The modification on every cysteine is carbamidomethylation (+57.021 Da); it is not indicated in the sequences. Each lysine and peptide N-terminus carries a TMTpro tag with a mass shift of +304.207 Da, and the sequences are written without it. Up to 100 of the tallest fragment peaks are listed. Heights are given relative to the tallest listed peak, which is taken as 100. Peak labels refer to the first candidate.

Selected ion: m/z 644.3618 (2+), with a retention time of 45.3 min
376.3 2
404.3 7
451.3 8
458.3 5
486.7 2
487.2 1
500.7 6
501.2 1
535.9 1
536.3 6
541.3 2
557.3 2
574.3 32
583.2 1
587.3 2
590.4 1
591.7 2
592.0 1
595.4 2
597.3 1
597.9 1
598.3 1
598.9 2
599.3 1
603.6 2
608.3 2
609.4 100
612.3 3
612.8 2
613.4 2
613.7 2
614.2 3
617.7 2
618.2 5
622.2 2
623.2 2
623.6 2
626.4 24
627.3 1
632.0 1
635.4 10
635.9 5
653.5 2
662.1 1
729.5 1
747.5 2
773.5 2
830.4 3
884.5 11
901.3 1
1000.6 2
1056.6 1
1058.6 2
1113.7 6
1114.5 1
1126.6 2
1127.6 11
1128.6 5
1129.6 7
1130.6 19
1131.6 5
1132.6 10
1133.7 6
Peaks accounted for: 458.3 is y4 | 587.3 is y5 +E | 747.5 is y6 +C | 884.5 is y7 +H | 404.3 is b1 +V | 830.4 is b4 +HCE | 1000.6 is b6 +AV | 1113.7 is b7 +L | 376.3 is a1 | 635.4 is p-H2O^2 | 1114.5 is b7 13C
Candidate: VHCEAVLR (0.99)
PTMs: only the fixed ones
Elemental formula: C49[13C]7H95N15[15N]2O15S
Theoretical neutral mass: 1286.7090 Da
Mass error: +0.1 ppm
Bond coverage: 6 of 7
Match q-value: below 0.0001
Order taken from the database: A5-V6

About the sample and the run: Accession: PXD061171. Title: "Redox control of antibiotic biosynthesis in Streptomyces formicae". This sample is of Streptomyces formicae origin. Conditions of this sample: material: whole-cell biomass; medium: SFM agar; time: 5 days growth. Protein cleavage by trypsin. The mass spectrometer used was Orbitrap Eclipse, with CID as the fragmentation method. Expect fragment mass errors of up to 0.5 m/z.